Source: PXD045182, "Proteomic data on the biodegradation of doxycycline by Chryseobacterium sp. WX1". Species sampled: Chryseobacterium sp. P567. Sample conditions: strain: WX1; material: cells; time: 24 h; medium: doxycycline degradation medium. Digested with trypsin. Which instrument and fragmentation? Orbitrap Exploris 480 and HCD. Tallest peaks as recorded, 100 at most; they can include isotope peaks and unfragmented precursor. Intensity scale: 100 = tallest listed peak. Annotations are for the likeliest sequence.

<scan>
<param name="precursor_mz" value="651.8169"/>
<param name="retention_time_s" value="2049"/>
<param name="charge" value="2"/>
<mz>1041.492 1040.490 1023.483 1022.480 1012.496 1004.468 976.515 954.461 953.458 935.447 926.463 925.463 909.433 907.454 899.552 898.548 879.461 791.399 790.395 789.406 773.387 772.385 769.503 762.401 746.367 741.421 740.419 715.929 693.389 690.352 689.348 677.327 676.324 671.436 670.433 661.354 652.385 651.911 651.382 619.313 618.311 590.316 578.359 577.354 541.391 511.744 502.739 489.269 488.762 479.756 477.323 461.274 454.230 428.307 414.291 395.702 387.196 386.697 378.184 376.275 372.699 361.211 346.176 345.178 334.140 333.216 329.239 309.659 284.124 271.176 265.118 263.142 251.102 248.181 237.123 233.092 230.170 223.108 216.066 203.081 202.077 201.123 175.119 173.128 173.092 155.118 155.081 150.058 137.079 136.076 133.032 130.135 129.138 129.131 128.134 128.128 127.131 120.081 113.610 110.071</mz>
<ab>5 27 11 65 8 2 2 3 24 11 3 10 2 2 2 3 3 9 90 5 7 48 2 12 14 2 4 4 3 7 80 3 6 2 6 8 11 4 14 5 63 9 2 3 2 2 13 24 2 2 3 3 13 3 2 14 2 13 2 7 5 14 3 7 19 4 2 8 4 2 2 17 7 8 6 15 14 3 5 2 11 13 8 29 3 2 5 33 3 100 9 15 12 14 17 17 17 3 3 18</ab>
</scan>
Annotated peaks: 150.058 -> y1; 263.142 -> y2; 361.211 -> b1; 489.269 -> b2; 618.311 -> b3; 689.348 -> b4; 790.395 -> b5; 953.458 -> b6; 1040.490 -> b7; 772.385 -> b5-H2O; 935.447 -> b6-H2O; 1022.480 -> b7-H2O; 333.216 -> a1; 461.274 -> a2; 590.316 -> a3; 661.354 -> a4; 762.401 -> a5; 925.463 -> a6; 1012.496 -> a7; 155.081 -> internal-AT-H2O; 173.092 -> internal-AT; 173.128 -> internal-SL-CO; 201.123 -> internal-SL; 223.108 -> internal-YS-CO; 233.092 -> internal-YS-H2O; 237.123 -> internal-TY-CO; 251.102 -> internal-YS; 265.118 -> internal-TY; 136.076 -> imm. Y; 230.170 -> intact tag; 127.131 -> tag reporter; 128.128 -> tag reporter; 128.134 -> tag reporter; 129.131 -> tag reporter; 129.138 -> tag reporter; 130.135 -> tag reporter; 137.079 -> imm. Y iso1; 619.313 -> b3 iso1; 690.352 -> b4 iso1; 773.387 -> b5-H2O iso1; 791.399 -> b5 iso1; 926.463 -> a6 iso1; 954.461 -> b6 iso1; 1023.483 -> b7-H2O iso1; 1041.492 -> b7 iso1
Assignment: [TMT6plex]-MQEATYSLM
Reliability: high, 99%
Other possibilities: none in contention
Molecular formula: C53[13C]4H92N11[15N]O18S2 | Calculated monoisotopic mass: 1301.6199 Da | Mass error: -0.5 ppm | Share of listed intensity explained: 75% | Cleavages seen: 8 of 8 | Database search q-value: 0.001 | Precursor neutral mass: 1301.619 Da | Order taken from the database: none